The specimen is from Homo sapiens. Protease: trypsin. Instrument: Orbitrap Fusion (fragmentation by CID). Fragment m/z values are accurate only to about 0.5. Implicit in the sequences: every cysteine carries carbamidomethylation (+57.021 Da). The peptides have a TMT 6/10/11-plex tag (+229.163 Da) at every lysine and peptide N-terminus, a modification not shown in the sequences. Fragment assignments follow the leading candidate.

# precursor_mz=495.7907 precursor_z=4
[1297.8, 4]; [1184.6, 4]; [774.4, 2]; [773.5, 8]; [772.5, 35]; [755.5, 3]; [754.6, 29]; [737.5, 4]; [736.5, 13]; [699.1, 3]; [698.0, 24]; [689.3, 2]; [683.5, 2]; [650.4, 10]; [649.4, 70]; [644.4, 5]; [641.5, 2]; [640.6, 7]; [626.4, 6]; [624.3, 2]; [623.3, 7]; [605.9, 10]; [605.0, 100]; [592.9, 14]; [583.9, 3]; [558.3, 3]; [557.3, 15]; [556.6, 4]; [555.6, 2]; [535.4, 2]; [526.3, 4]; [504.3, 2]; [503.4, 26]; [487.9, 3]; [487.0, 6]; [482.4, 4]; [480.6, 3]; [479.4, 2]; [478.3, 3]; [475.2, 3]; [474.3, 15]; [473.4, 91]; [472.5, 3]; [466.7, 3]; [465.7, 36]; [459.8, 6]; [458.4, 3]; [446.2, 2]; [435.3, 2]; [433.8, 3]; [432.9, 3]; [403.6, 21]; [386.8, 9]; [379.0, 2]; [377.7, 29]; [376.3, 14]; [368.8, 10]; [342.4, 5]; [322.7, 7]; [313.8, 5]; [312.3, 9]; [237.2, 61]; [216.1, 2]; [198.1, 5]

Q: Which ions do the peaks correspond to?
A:
- 376.3: y1 +K
- 473.4: y2 +P
- 237.2: y2++
- 683.5: y4 +PL
- 342.4: y4++
- 556.6: y8++
- 605.0: y9++ +P
- 458.4: b2 +VE
- 557.3: b3 +V
- 644.4: b4 +S
- 772.5: b5 +Q
- 386.8: b5++
- 1184.6: b9
- 592.9: b9++
- 1297.8: b10 +L
- 649.4: b10++
- 698.0: b11++ +P
- 626.4: b4-H2O
- 526.3: b8-H2O++
- 583.9: b9-H2O++
- 754.6: b12++ or b5-H2O
- 474.3: y2 isotope
- 558.3: b3 isotope
- 773.5: b5 isotope

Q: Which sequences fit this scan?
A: VEVSQPEADLPLPK
Est. probability: 0.99

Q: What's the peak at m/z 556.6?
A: m/z 556.6 is due to y8++, that is, the last 8 residues (EADLPLPK), charge 2+.

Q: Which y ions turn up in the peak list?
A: y1, y2, y4, y8 and y9.

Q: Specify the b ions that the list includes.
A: b2, b3, b4, b5, b9, b10 and b11.